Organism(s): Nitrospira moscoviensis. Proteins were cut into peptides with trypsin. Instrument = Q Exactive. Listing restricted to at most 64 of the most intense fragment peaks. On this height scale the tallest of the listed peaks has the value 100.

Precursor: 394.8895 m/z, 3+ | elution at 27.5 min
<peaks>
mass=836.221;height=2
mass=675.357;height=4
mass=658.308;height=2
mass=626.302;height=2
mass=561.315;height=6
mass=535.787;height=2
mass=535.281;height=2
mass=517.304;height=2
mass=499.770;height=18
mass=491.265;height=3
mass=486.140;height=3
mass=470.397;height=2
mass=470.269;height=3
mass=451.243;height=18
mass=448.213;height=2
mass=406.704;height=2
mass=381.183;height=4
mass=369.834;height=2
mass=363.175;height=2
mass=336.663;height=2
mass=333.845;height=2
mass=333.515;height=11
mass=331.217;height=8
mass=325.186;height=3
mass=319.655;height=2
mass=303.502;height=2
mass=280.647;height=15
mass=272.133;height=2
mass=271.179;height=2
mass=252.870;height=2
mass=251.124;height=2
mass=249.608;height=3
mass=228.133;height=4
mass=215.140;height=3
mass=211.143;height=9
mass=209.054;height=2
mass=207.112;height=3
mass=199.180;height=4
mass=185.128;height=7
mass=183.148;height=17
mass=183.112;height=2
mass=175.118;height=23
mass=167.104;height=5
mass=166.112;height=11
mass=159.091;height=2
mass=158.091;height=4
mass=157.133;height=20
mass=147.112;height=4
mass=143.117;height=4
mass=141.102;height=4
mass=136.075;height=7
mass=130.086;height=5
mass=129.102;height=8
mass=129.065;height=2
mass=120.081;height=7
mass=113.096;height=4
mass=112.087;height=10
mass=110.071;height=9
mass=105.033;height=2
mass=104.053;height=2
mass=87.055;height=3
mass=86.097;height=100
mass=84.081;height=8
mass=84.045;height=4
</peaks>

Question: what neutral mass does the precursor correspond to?
From (m/z − 1.00728) × 3 we get 1181.647 Da.

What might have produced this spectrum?
LAPLLDNDRR (almost certain, 99%)

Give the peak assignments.
Imm-L/I 86.097, y1 175.118, a2 157.133, y8^2+ 499.770, y7^2+ 451.243, internal PL-28 183.148, y4^2+ 280.647, y2^2+ 166.112, y8^3+ 333.515, Imm-R-17 112.087, internal PL 211.143, y2 331.217, b2 185.128, y1-17 158.091, Imm-N 87.055, y4-17^2+ 272.133